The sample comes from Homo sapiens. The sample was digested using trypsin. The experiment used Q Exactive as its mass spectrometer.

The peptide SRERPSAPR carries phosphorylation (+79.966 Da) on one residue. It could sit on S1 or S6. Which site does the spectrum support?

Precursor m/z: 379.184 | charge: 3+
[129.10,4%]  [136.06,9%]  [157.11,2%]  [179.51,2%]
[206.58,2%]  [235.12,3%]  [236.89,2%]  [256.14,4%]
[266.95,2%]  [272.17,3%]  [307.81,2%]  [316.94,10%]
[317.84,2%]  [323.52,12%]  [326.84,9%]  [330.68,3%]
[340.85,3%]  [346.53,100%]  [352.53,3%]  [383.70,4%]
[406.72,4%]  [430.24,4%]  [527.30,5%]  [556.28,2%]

Localization to S1 is in line with y7 2+ at 406.72, y4 at 430.24 and y5 at 527.30; localization to S6 is not. The modification lies on S1, hence S[Phospho]RERPSAPR.

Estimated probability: 0.99
Fragment ions:
mz,ion
346.53,p-H3PO4 3+
323.52,y8 3+
527.30,y5
256.14,b4-H3PO4 2+
430.24,y4
406.72,y7 2+
383.70,b7-H3PO4 2+
272.17,y2
157.11,y1-H2O